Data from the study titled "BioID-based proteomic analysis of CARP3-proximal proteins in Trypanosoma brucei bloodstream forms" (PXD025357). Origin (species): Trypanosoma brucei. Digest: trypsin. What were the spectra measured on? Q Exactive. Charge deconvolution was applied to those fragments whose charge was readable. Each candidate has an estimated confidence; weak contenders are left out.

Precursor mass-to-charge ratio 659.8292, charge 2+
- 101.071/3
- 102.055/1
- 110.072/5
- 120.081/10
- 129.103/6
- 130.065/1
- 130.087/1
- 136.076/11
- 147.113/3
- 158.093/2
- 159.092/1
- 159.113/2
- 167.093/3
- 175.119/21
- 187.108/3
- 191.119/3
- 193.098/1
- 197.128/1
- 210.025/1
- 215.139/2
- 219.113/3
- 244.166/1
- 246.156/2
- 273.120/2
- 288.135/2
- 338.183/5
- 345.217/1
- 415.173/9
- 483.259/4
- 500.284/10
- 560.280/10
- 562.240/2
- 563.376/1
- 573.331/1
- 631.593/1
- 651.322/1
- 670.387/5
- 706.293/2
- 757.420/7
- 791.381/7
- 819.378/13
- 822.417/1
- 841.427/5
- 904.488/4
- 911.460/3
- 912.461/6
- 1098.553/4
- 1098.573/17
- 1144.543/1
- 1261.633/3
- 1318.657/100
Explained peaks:
m/z 175.119: y1 +R
m/z 500.284: y4 +PLD
m/z 670.387: y6 +GI
m/z 757.420: y7 +S
m/z 904.488: y8 +F
m/z 1098.573: y9 +H[Carbamidomethyl]
m/z 1261.633: y10 +Y
m/z 415.173: b3 +GYH[Carbamidomethyl]
m/z 562.240: b4 +F
m/z 706.293: b6 +SG
m/z 819.378: b7 +I
m/z 1144.543: b10 +PLD
m/z 158.093: y1-NH3
m/z 273.120: y2-NH3
m/z 483.259: y4-NH3
m/z 193.098: a2
m/z 791.381: a7
m/z 651.322: parent-NH3(2+)
m/z 1318.657: parent
m/z 110.072: immonium H
m/z 120.081: immonium F
m/z 136.076: immonium Y
Likeliest peptide: GYH[Carbamidomethyl]FSGIPLDR (90%)
Mods: carbamidomethylation on H3
Intensity explained: 75%
Cleavages seen: 8 of 10
From protein: Acetyl-CoA carboxylase, putative (Tb08.10K10.720, Q57YR7)
Position in protein: 783-793
Organism: Trypanosoma brucei
Precursor neutral mass: 1317.644 Da
Residues the ladder does not order: P8-D10